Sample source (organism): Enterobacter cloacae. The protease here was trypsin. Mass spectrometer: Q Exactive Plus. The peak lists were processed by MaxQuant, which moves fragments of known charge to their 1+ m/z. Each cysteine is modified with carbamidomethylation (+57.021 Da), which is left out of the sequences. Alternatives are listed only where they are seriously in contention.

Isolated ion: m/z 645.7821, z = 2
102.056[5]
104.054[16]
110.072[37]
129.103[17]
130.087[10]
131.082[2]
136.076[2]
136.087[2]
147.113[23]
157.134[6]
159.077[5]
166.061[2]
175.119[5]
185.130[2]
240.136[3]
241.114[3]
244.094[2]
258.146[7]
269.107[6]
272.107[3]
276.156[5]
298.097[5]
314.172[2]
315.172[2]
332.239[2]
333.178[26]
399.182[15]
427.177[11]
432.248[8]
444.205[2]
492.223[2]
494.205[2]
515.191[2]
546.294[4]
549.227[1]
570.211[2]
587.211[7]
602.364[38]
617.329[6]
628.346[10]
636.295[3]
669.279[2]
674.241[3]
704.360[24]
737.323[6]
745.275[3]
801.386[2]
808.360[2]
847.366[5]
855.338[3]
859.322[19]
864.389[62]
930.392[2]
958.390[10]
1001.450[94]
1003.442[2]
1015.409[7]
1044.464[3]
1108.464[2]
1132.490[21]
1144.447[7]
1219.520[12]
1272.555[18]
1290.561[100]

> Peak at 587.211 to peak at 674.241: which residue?
Gap of 87.030 observed, consistent with residue mass 87.032 for serine (S).

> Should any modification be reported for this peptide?
Modifications to report: none.

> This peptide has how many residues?
12 residues long.

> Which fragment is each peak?
102.056 (imm(E)); 104.054 (imm(M)); 110.072 (imm(H)); 129.103 (y1-H2O); 130.087 (y1-NH3); 131.082 (a2); 147.113 (y1); 159.077 (b2); 241.114 (int MH-CO); 258.146 (y2-H2O); 269.107 (int MH); 272.107 (b3-H2O); 276.156 (y2); 298.097 (int HC); 333.178 (y3); 399.182 (a4); 427.177 (b4); 432.248 (y4); 492.223 (y9-H2O++); 546.294 (y5); 587.211 (b5); 617.329 (y6); 674.241 (b6); 704.360 (y7); 745.275 (b7); 847.366 (y8-NH3); 859.322 (b8); 864.389 (y8); 930.392 (a9); 958.390 (b9); 1001.450 (y9); 1015.409 (b10); 1132.490 (y10); 1144.447 (b11); 1219.520 (y11); 1290.561 (p)

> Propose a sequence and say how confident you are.
1. ASMHCSANVGEK (prob. 99%)

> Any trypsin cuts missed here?
There are none.